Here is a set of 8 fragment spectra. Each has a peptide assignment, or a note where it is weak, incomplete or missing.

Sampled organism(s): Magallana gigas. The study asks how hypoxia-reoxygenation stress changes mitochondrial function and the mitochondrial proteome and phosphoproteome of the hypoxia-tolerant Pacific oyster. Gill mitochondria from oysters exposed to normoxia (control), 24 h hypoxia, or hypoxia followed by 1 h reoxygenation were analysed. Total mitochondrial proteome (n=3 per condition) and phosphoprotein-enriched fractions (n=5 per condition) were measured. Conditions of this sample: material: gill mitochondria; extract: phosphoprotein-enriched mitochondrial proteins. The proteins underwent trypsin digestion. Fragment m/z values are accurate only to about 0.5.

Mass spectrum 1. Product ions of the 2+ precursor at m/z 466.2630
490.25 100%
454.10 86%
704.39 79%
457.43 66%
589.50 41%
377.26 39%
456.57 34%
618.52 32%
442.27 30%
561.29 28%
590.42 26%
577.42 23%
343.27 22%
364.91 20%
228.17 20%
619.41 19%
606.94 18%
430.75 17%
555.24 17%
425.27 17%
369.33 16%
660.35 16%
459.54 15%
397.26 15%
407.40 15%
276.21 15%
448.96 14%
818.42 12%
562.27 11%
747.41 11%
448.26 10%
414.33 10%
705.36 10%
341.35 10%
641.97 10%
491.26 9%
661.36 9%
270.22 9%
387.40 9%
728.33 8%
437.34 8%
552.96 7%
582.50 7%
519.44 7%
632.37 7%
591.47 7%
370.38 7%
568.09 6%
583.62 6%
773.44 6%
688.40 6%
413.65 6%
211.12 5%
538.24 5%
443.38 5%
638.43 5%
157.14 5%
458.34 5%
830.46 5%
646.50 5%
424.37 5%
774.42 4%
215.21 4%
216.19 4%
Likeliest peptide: LNDVLTTR
Certainty: 0.99
Explained peaks:
490.25 100% (y4)
454.10 86% (?)
704.39 79% (y6)
457.43 66% (precursor-H2O²⁺)
589.50 41% (y5)
377.26 39% (y3)
456.57 34% (?)
618.52 32% (?)
442.27 30% (b4)
561.29 28% (?)
590.42 26% (?)
577.42 23% (?)
343.27 22% (b3)
364.91 20% (?)
228.17 20% (b2)
619.41 19% (?)
606.94 18% (?)
430.75 17% (?)
555.24 17% (b5)
425.27 17% (b4-NH3)
369.33 16% (?)
660.35 16% (?)
459.54 15% (?)
397.26 15% (?)
407.40 15% (?)
276.21 15% (y2)
448.96 14% (?)
818.42 12% (y7)
562.27 11% (?)
747.41 11% (?)
448.26 10% (?)
414.33 10% (?)
705.36 10% (y6 isotope)
341.35 10% (?)
641.97 10% (?)
491.26 9% (y4 isotope)
661.36 9% (?)
270.22 9% (?)
387.40 9% (?)
728.33 8% (?)
437.34 8% (?)
552.96 7% (?)
582.50 7% (?)
519.44 7% (?)
632.37 7% (?)
591.47 7% (?)
370.38 7% (?)
568.09 6% (?)
583.62 6% (?)
773.44 6% (?)
688.40 6% (?)
413.65 6% (?)
211.12 5% (b2-NH3)
538.24 5% (b5-NH3)
443.38 5% (b4 isotope)
638.43 5% (b6-H2O)
157.14 5% (y1-H2O)
458.34 5% (?)
830.46 5% (?)
646.50 5% (?)
424.37 5% (b4-H2O)
774.42 4% (?)
215.21 4% (?)
216.19 4% (?)

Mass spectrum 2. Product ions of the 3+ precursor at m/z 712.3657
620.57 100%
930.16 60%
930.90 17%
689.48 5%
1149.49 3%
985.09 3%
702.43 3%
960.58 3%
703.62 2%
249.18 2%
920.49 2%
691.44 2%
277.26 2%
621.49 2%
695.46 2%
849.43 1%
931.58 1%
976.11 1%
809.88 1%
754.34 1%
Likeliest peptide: YIPC(cam)SELGVYNPLKPQEK
Certainty: 0.60
Not ruled out: none of these [0.40]
Explained peaks:
620.57 100% (y16³⁺)
930.16 60% (y16²⁺)
930.90 17% (b16²⁺)
689.48 5% (?)
1149.49 3% (?)
985.09 3% (?)
702.43 3% (?)
960.58 3% (?)
703.62 2% (?)
249.18 2% (a2)
920.49 2% (b8)
691.44 2% (?)
277.26 2% (b2)
621.49 2% (?)
695.46 2% (?)
849.43 1% (?)
931.58 1% (?)
976.11 1% (?)
809.88 1% (?)
754.34 1% (?)

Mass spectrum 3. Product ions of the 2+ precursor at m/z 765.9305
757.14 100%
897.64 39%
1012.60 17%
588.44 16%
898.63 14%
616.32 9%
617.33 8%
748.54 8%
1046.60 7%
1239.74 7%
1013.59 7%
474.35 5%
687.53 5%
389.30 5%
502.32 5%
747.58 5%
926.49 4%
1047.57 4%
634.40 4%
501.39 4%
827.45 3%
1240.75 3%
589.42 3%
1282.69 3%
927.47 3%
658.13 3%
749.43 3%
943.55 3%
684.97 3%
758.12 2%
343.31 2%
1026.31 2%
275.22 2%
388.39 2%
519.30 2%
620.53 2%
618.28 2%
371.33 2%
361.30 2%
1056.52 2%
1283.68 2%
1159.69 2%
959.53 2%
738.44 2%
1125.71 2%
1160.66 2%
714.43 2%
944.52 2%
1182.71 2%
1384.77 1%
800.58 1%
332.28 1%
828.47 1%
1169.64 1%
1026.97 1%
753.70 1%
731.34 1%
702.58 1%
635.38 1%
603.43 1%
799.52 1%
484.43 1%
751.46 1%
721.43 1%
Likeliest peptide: QYGGLDPLVSLLQK
Certainty: 0.99
Explained peaks:
757.14 100% (precursor-H2O²⁺)
897.64 39% (y8)
1012.60 17% (y9 or b10-H2O)
588.44 16% (y5)
898.63 14% (y8 isotope)
616.32 9% (b6-H2O)
617.33 8% (?)
748.54 8% (?)
1046.60 7% (?)
1239.74 7% (?)
1013.59 7% (?)
474.35 5% (?)
687.53 5% (y6)
389.30 5% (b4-NH3)
502.32 5% (b5-NH3)
747.58 5% (?)
926.49 4% (b9-NH3)
1047.57 4% (?)
634.40 4% (b6)
501.39 4% (?)
827.45 3% (b8-NH3)
1240.75 3% (?)
589.42 3% (y5 isotope)
1282.69 3% (?)
927.47 3% (b9-NH3 isotope)
658.13 3% (?)
749.43 3% (?)
943.55 3% (b9)
684.97 3% (?)
758.12 2% (?)
343.31 2% (?)
1026.31 2% (?)
275.22 2% (?)
388.39 2% (y3)
519.30 2% (?)
620.53 2% (?)
618.28 2% (?)
371.33 2% (?)
361.30 2% (?)
1056.52 2% (?)
1283.68 2% (?)
1159.69 2% (?)
959.53 2% (?)
738.44 2% (?)
1125.71 2% (?)
1160.66 2% (?)
714.43 2% (?)
944.52 2% (b9 isotope)
1182.71 2% (?)
1384.77 1% (?)
800.58 1% (?)
332.28 1% (?)
828.47 1% (b8-NH3 isotope)
1169.64 1% (?)
1026.97 1% (?)
753.70 1% (?)
731.34 1% (b7)
702.58 1% (?)
635.38 1% (b6 isotope)
603.43 1% (?)
799.52 1% (?)
484.43 1% (?)
751.46 1% (?)
721.43 1% (?)

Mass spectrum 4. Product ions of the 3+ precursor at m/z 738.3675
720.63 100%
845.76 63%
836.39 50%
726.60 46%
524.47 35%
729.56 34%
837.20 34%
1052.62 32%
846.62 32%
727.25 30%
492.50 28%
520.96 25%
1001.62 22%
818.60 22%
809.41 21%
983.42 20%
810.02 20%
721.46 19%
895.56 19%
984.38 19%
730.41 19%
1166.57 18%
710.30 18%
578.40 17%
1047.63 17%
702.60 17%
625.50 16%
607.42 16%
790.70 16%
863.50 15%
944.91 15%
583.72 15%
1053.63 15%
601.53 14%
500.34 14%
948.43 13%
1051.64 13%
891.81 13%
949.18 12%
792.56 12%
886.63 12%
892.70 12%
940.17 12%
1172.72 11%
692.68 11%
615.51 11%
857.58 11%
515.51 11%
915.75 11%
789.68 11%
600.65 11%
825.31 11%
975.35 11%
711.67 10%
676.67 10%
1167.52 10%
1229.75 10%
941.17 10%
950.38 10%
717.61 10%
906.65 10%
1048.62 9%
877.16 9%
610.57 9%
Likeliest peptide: FVVNSAGDDFNPSATIFIGNK
Certainty: 0.90
Explained peaks:
720.63 100% (?)
845.76 63% (?)
836.39 50% (?)
726.60 46% (?)
524.47 35% (y10²⁺)
729.56 34% (?)
837.20 34% (?)
1052.62 32% (b10)
846.62 32% (?)
727.25 30% (?)
492.50 28% (?)
520.96 25% (?)
1001.62 22% (?)
818.60 22% (b16²⁺)
809.41 21% (?)
983.42 20% (?)
810.02 20% (?)
721.46 19% (?)
895.56 19% (?)
984.38 19% (?)
730.41 19% (?)
1166.57 18% (b11)
710.30 18% (?)
578.40 17% (y5)
1047.63 17% (y10)
702.60 17% (?)
625.50 16% (?)
607.42 16% (?)
790.70 16% (?)
863.50 15% (y8)
944.91 15% (?)
583.72 15% (b11²⁺)
1053.63 15% (b10 isotope)
601.53 14% (?)
500.34 14% (?)
948.43 13% (b18²⁺)
1051.64 13% (?)
891.81 13% (?)
949.18 12% (?)
792.56 12% (y7)
886.63 12% (?)
892.70 12% (?)
940.17 12% (?)
1172.72 11% (?)
692.68 11% (?)
615.51 11% (?)
857.58 11% (?)
515.51 11% (?)
915.75 11% (?)
789.68 11% (?)
600.65 11% (?)
825.31 11% (?)
975.35 11% (?)
711.67 10% (?)
676.67 10% (?)
1167.52 10% (b11 isotope)
1229.75 10% (?)
941.17 10% (?)
950.38 10% (?)
717.61 10% (?)
906.65 10% (?)
1048.62 9% (y10 isotope)
877.16 9% (?)
610.57 9% (?)

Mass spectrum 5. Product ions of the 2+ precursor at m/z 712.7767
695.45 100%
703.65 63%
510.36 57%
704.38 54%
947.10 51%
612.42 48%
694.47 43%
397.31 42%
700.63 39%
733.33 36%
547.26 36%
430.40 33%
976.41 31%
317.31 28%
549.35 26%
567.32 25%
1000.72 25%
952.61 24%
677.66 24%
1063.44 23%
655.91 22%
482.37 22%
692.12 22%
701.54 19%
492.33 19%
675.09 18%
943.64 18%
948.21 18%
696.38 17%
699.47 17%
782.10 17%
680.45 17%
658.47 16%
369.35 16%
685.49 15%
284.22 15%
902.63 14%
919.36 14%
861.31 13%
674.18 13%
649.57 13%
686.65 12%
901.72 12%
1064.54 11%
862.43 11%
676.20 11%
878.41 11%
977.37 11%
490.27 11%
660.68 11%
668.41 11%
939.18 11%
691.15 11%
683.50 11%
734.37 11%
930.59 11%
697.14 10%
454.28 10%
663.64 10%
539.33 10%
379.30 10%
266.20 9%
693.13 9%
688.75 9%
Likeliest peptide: NSC(cam)SGGEWGGEER
Certainty: 0.99
Explained peaks:
695.45 100% (?)
703.65 63% (precursor-H2O²⁺)
510.36 57% (?)
704.38 54% (?)
947.10 51% (?)
612.42 48% (y11²⁺)
694.47 43% (?)
397.31 42% (?)
700.63 39% (?)
733.33 36% (y6)
547.26 36% (y5)
430.40 33% (?)
976.41 31% (y9)
317.31 28% (?)
549.35 26% (?)
567.32 25% (?)
1000.72 25% (?)
952.61 24% (?)
677.66 24% (?)
1063.44 23% (y10)
655.91 22% (y12²⁺)
482.37 22% (?)
692.12 22% (?)
701.54 19% (?)
492.33 19% (?)
675.09 18% (?)
943.64 18% (?)
948.21 18% (?)
696.38 17% (?)
699.47 17% (?)
782.10 17% (?)
680.45 17% (?)
658.47 16% (?)
369.35 16% (?)
685.49 15% (?)
284.22 15% (?)
902.63 14% (?)
919.36 14% (y8)
861.31 13% (b8-NH3)
674.18 13% (b7-H2O)
649.57 13% (?)
686.65 12% (?)
901.72 12% (?)
1064.54 11% (y10 isotope)
862.43 11% (?)
676.20 11% (?)
878.41 11% (b8)
977.37 11% (y9 isotope)
490.27 11% (y4)
660.68 11% (?)
668.41 11% (?)
939.18 11% (?)
691.15 11% (?)
683.50 11% (?)
734.37 11% (y6 isotope)
930.59 11% (?)
697.14 10% (?)
454.28 10% (?)
663.64 10% (?)
539.33 10% (?)
379.30 10% (?)
266.20 9% (?)
693.13 9% (?)
688.75 9% (?)

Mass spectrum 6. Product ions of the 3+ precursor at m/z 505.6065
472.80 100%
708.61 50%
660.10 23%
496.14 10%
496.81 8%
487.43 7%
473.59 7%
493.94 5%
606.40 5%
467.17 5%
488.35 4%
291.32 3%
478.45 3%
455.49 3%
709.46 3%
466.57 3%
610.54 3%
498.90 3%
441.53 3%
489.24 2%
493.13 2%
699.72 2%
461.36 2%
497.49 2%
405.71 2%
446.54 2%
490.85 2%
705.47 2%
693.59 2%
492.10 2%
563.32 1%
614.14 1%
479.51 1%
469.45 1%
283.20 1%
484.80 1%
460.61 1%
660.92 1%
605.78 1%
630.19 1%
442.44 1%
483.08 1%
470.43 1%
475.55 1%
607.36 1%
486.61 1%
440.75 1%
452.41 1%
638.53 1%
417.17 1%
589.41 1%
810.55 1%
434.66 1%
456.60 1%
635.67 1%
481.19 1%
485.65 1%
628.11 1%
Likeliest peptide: VPVKEQEVQTTEK
Certainty: 0.99
Explained peaks:
472.80 100% (y12³⁺)
708.61 50% (y12²⁺)
660.10 23% (y11²⁺)
496.14 10% (?)
496.81 8% (?)
487.43 7% (?)
473.59 7% (?)
493.94 5% (?)
606.40 5% (y5)
467.17 5% (?)
488.35 4% (?)
291.32 3% (?)
478.45 3% (?)
455.49 3% (b8²⁺)
709.46 3% (?)
466.57 3% (?)
610.54 3% (y10²⁺)
498.90 3% (?)
441.53 3% (?)
489.24 2% (?)
493.13 2% (?)
699.72 2% (?)
461.36 2% (?)
497.49 2% (?)
405.71 2% (?)
446.54 2% (?)
490.85 2% (?)
705.47 2% (?)
693.59 2% (?)
492.10 2% (?)
563.32 1% (?)
614.14 1% (?)
479.51 1% (?)
469.45 1% (?)
283.20 1% (?)
484.80 1% (?)
460.61 1% (?)
660.92 1% (?)
605.78 1% (?)
630.19 1% (?)
442.44 1% (?)
483.08 1% (?)
470.43 1% (?)
475.55 1% (?)
607.36 1% (y5 isotope)
486.61 1% (?)
440.75 1% (?)
452.41 1% (?)
638.53 1% (?)
417.17 1% (?)
589.41 1% (?)
810.55 1% (?)
434.66 1% (?)
456.60 1% (?)
635.67 1% (?)
481.19 1% (?)
485.65 1% (?)
628.11 1% (?)

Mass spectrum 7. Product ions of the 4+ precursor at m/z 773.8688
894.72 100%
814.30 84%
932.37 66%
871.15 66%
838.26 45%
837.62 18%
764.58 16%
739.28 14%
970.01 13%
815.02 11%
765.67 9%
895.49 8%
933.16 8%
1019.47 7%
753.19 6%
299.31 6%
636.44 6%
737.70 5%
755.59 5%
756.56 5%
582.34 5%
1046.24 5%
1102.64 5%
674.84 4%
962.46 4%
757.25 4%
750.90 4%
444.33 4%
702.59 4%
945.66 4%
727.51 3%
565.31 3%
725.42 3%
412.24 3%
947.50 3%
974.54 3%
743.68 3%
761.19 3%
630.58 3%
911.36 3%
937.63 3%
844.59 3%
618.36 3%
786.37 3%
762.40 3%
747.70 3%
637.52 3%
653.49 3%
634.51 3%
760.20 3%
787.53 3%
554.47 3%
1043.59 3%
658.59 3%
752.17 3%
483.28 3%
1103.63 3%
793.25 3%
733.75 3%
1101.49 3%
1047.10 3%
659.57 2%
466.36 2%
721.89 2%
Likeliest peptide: NALLAVAPPGMHQVQTM(ox)AC(cam)GAC(cam)SIEHGQK
Certainty: 0.75
Not ruled out: NALLAVAPPGM(ox)HQVQTMAC(cam)GAC(cam)SIEHGQK [0.10]
Explained peaks (top candidate):
894.72 100% (y25³⁺)
814.30 84% (y22³⁺)
932.37 66% (y26³⁺)
871.15 66% (y24³⁺)
838.26 45% (?)
837.62 18% (?)
764.58 16% (b15²⁺)
739.28 14% (?)
970.01 13% (y27³⁺)
815.02 11% (b16²⁺)
765.67 9% (?)
895.49 8% (?)
933.16 8% (?)
1019.47 7% (?)
753.19 6% (?)
299.31 6% (b3)
636.44 6% (?)
737.70 5% (?)
755.59 5% (?)
756.56 5% (?)
582.34 5% (b6)
1046.24 5% (?)
1102.64 5% (?)
674.84 4% (?)
962.46 4% (?)
757.25 4% (?)
750.90 4% (?)
444.33 4% (?)
702.59 4% (?)
945.66 4% (?)
727.51 3% (?)
565.31 3% (?)
725.42 3% (?)
412.24 3% (b4)
947.50 3% (?)
974.54 3% (?)
743.68 3% (?)
761.19 3% (?)
630.58 3% (?)
911.36 3% (?)
937.63 3% (?)
844.59 3% (?)
618.36 3% (?)
786.37 3% (?)
762.40 3% (?)
747.70 3% (?)
637.52 3% (?)
653.49 3% (b7)
634.51 3% (?)
760.20 3% (?)
787.53 3% (?)
554.47 3% (?)
1043.59 3% (?)
658.59 3% (?)
752.17 3% (?)
483.28 3% (b5)
1103.63 3% (?)
793.25 3% (?)
733.75 3% (?)
1101.49 3% (?)
1047.10 3% (?)
659.57 2% (?)
466.36 2% (?)
721.89 2% (?)

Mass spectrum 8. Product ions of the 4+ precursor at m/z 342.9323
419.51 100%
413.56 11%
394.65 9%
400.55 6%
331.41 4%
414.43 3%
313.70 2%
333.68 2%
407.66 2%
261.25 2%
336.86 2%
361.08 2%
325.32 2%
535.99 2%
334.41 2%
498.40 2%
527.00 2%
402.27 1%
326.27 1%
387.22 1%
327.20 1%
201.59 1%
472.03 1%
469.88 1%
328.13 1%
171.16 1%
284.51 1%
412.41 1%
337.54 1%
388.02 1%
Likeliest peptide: LGQQMKDHGIGGK
Certainty: 0.98
Explained peaks:
419.51 100% (y12³⁺)
413.56 11% (y12-H2O³⁺ or y12-NH3³⁺)
394.65 9% (y11-NH3³⁺ or y11-H2O³⁺)
400.55 6% (y11³⁺)
331.41 4% (?)
414.43 3% (?)
313.70 2% (b8³⁺)
333.68 2% (?)
407.66 2% (?)
261.25 2% (y3)
336.86 2% (?)
361.08 2% (?)
325.32 2% (?)
535.99 2% (?)
334.41 2% (?)
498.40 2% (?)
527.00 2% (?)
402.27 1% (?)
326.27 1% (?)
387.22 1% (?)
327.20 1% (?)
201.59 1% (?)
472.03 1% (?)
469.88 1% (?)
328.13 1% (?)
171.16 1% (?)
284.51 1% (?)
412.41 1% (?)
337.54 1% (?)
388.02 1% (?)